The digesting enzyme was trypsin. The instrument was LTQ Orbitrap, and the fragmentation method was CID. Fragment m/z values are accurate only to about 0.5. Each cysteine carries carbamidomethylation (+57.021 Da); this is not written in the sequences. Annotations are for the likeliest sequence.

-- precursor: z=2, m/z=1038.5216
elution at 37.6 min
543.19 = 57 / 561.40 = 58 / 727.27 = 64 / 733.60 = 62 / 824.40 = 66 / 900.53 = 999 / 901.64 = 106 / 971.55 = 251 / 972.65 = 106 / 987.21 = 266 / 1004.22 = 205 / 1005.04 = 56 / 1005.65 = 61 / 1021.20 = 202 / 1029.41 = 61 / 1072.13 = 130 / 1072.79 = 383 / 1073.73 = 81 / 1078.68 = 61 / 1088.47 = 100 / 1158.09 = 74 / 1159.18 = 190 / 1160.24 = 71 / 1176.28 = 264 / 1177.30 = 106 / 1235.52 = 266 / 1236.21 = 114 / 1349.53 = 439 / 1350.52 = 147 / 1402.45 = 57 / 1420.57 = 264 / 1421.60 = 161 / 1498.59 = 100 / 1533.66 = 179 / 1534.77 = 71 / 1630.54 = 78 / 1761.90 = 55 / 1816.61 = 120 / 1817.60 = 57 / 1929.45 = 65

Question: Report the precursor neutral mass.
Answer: 2075.029 Da, calculated as (m/z − 1.00728) × 2.

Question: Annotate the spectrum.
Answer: 561.40: y5; 900.53: y8 +PEL; 971.55: y9 +A; 1072.79: y10 +T; 1235.52: y11 +Y; 1349.53: y12 +N; 1420.57: y13 +A; 1533.66: y14 +L; 1761.90: y16 +EV; 727.27: b6; 1004.22: b8 +NY; 1176.28: b10 +TA; 1630.54: b14; 1816.61: b16 +AD; 824.40: b7-17; 987.21: b8-17; 1088.47: b9-17; 1498.59: b13-17; 1029.41: precursor-18^2; 901.64: y8 isotope; 972.65: y9 isotope; 1005.04: b8 isotope; 1073.73: y10 isotope; 1177.30: b10 isotope; 1350.52: y12 isotope; 1421.60: y13 isotope; 1534.77: y14 isotope; 1817.60: b16 isotope

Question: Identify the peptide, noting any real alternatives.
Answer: WQEVLANYTAPELDADIK
Confidence: very strong

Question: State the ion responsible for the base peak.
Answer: That peak, m/z 900.53, is y8: the last 8 residues (PELDADIK), charge 1+.

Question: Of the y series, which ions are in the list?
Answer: y5, y8, y9, y10, y11, y12, y13, y14 and y16.